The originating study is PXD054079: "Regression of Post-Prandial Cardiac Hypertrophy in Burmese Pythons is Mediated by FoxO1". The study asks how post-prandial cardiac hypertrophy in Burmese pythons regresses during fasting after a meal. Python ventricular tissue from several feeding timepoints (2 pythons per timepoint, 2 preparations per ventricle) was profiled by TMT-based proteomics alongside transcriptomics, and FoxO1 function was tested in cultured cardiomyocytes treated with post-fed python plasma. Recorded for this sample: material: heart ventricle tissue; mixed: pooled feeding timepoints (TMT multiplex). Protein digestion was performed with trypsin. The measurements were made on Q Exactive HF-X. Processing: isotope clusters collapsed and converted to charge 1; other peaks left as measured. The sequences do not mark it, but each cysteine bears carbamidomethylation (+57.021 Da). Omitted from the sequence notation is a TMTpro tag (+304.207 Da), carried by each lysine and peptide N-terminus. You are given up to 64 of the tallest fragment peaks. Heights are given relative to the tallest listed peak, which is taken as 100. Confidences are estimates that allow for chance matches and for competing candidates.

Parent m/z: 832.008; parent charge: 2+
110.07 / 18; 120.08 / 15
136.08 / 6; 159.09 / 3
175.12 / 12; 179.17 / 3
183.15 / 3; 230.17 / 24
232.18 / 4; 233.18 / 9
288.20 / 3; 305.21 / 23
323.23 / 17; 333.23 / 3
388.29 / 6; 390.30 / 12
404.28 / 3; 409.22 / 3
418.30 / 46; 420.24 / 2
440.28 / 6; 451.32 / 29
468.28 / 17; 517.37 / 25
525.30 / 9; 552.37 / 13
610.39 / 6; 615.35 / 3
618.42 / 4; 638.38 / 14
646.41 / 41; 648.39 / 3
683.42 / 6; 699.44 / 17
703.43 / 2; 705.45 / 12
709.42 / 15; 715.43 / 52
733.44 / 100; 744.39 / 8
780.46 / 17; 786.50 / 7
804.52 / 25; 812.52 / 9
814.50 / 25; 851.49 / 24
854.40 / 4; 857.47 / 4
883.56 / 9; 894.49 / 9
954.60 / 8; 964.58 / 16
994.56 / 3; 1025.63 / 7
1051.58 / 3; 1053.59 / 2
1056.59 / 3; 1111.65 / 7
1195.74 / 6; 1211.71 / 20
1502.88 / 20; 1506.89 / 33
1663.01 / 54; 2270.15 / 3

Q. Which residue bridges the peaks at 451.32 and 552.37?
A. Between the peaks lies a gap of 101.05, matching threonine (T), for which the residue mass is 101.05.

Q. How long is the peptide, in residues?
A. Its length is 10 residues.

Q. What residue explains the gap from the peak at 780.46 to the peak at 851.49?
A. Peak-to-peak difference 71.03; matches alanine (A), residue mass 71.04.

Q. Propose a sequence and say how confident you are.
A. YGLAAAIFTK (prob. 99%)

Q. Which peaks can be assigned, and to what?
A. 451.32 is y1+ | 552.37 is y2+ | 699.44 is y3+ | 812.52 is y4+ | 883.56 is y5+ | 954.60 is y6+ | 1025.63 is y7+ | 1195.74 is y9+ | 468.28 is b1+ | 525.30 is b2+ | 638.38 is b3+ | 709.42 is b4+ | 780.46 is b5+ | 851.49 is b6+ | 964.58 is b7+ | 1111.65 is b8+ | 440.28 is a1+ | 610.39 is a3+ | 1663.01 is precursor+ | 120.08 is imm F | 136.08 is imm Y | 305.21 is intact tag